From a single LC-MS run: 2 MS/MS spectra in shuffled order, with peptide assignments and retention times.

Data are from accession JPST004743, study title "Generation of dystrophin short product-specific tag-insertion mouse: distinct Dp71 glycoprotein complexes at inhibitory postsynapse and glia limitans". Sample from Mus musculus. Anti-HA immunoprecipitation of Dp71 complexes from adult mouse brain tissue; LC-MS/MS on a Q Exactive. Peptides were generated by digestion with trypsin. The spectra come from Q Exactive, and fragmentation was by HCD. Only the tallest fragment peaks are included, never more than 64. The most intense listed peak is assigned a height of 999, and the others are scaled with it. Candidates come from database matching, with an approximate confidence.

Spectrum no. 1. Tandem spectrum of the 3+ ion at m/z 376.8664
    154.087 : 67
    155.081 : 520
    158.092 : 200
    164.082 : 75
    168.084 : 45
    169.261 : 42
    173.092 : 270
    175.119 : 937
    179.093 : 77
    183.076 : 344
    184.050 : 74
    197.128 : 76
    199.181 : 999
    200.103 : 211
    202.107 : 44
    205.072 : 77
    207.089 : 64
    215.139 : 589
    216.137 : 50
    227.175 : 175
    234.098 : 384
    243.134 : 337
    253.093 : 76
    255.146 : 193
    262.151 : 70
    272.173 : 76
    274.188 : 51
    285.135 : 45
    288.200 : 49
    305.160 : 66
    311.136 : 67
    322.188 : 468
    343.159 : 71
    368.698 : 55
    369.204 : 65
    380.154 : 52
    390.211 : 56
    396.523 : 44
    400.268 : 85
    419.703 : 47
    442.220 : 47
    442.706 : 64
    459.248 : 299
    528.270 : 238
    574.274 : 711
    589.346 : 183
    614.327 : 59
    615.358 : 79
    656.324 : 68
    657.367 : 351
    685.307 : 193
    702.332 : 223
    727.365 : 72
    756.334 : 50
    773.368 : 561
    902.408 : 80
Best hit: LLEAQS[Formyl]HFR [90%]
Interpreted peaks:
y_1-NH3: 158.092
y_1: 175.119
a_2: 199.181
internal AQ: 200.103
internal LE-CO: 215.139
b_2: 227.175
internal LE: 243.134
internal S[Formyl]H: 253.093
internal HF: 285.135
y_2-NH3: 305.160
y_2: 322.188
y_5-NH3²⁺: 343.159
y_3-NH3: 442.220
y_7-H2O²⁺: 442.706
y_3: 459.248
y_4: 574.274
y_5-NH3: 685.307
y_5: 702.332
y_6: 773.368
y_7: 902.408
Elution time: 58.8 minutes

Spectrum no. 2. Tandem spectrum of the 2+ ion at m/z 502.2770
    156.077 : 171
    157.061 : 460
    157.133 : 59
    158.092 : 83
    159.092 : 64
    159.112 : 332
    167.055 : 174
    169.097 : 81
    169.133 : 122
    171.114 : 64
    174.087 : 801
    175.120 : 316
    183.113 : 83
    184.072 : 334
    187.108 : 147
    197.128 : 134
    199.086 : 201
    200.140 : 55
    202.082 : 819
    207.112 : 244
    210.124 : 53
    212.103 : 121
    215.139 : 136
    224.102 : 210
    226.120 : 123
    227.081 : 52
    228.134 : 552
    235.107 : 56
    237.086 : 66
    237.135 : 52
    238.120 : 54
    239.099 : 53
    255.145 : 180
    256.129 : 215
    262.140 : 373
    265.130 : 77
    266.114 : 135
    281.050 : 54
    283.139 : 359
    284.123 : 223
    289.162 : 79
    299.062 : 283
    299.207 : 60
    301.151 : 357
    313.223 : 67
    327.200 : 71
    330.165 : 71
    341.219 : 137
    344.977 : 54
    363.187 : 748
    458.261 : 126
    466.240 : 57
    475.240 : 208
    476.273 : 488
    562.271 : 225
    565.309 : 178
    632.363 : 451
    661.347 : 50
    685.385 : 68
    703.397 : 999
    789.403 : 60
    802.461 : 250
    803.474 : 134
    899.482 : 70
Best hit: NSVAGVLTN[Deamidated]K [95%]
Interpreted peaks:
internal SV-CO: 159.112
internal SV-H2O: 169.097
internal VA: 171.114
a_2: 174.087
b_2-H2O: 184.072
internal SV: 187.108
internal LT-H2O: 197.128
b_2: 202.082
internal LT: 215.139
internal VAG: 228.134
y_2: 262.140
b_3-H2O: 283.139
b_3-NH3: 284.123
b_3: 301.151
internal VAGV: 327.200
internal LTN[Deamidated]: 330.165
internal AGVL: 341.219
y_3: 363.187
y_4-H2O: 458.261
y_4: 476.273
y_6: 632.363
y_7-H2O: 685.385
y_7: 703.397
y_8: 802.461
Elution time: 60.5 minutes